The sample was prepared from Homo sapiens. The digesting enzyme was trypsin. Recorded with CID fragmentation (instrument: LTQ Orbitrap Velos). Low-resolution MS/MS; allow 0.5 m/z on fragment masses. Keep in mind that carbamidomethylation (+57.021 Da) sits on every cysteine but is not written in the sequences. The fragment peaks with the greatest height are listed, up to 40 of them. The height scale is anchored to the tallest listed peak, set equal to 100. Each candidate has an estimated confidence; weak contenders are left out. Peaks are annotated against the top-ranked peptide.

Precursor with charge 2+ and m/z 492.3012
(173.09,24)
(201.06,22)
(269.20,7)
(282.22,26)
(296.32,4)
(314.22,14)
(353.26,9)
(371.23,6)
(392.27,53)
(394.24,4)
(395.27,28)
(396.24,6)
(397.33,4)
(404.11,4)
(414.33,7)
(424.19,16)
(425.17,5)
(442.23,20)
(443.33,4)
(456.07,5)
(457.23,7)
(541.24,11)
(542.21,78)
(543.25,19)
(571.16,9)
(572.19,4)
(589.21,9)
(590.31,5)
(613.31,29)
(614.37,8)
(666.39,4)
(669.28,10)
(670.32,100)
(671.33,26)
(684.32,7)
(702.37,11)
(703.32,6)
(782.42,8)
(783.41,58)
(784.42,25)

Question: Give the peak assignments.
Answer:
a2	173.09
b2	201.06
y2	282.22
b3	314.22
b4-H2O	353.26
b4	371.23
y7²⁺	392.27
y3	395.27
y3 M+1	396.24
b5-H2O	424.19
b5-H2O M+1	425.17
b5	442.23
b5 M+1	443.33
y4	542.21
y4 M+1	543.25
b6	589.21
y5	613.31
y5 M+1	614.37
y6	670.32
y6 M+1	671.33
b7-H2O	684.32
b7	702.37
b7 M+1	703.32
y7	783.41
y7 M+1	784.42

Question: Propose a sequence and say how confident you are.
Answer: SLLGAFIPR[Label:13C(6)15N(4)] (confidence 99%)

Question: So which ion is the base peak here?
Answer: What appears at m/z 670.32 is y6, namely the last 6 residues (GAFIPR), charge 1+.

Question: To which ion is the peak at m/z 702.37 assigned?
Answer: m/z 702.37 represents b7, namely the first 7 residues (SLLGAFI), charge 1+.

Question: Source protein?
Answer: Testican-1 (SPOCK1, Q08629), residues 328 to 336.

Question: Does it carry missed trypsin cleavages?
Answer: No.